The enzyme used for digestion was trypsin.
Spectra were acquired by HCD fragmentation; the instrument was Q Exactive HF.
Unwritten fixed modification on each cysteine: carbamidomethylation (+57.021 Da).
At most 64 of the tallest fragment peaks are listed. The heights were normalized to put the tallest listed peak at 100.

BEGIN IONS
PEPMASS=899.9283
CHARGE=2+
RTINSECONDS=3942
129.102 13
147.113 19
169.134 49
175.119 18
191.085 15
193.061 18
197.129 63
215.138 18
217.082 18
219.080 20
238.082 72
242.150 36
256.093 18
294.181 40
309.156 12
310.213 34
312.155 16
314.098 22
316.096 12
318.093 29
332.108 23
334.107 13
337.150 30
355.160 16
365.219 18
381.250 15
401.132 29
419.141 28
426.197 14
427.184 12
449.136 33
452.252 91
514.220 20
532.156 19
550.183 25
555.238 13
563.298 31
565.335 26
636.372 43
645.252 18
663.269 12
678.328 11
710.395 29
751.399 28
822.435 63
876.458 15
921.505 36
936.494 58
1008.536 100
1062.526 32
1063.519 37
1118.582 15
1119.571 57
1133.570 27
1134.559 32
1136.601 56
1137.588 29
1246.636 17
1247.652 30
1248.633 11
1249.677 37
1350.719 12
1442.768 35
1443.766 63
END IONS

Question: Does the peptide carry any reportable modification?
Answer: No, none.

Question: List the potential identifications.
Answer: MSDDTLQSVADAISAFK
Est. probability: 99%

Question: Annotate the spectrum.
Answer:
- 1008.536: y(10)+
- 452.252: y(4)+
- 197.129: internal TL-H2O
- 822.435: y(8)+
- 1119.571: y(11)-NH3+
- 1136.601: y(11)+
- 636.372: y(6)+
- 294.181: y(2)+
- 1249.677: y(12)+
- 242.150: internal LQ
- 921.505: y(9)+
- 449.136: b(4)+
- 318.093: internal SDD
- 419.141: internal SDDT
- 751.399: y(7)+
- 565.335: y(5)+
- 550.183: b(5)+
- 332.108: internal DDT
- 314.098: internal DDT-H2O
- 219.080: b(2)+
- 147.113: y(1)+
- 217.082: internal DT
- 645.252: b(6)-H2O+
- 365.219: y(3)+
- 215.138: internal TL
- 1118.582: y(11)-H2O+
- 191.085: a(2)+
- 334.107: b(3)+
- 129.102: y(1)-H2O+
- 663.269: b(6)+
- 1350.719: y(13)+
- 316.096: b(3)-H2O+